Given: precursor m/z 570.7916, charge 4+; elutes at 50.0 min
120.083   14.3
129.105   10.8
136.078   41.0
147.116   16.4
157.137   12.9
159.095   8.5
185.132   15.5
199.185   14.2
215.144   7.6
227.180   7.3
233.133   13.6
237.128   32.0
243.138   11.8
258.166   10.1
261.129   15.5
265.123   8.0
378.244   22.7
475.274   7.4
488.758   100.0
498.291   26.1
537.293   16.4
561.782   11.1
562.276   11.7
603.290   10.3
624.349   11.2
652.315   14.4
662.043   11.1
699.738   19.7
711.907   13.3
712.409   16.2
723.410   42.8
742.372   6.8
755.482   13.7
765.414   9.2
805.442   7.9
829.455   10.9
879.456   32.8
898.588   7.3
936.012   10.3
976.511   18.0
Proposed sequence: (ac)-GVRSLPADFRYPNLDFGWK, uncertain, 60%
Neutral mass: 2279.137 Da
Ion assignments:
* 652.315 = y5+
* 723.410 = b7+
* 120.083 = imm. F
* 136.078 = imm. Y

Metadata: Derived from Homo sapiens. Fragmentation | HCD.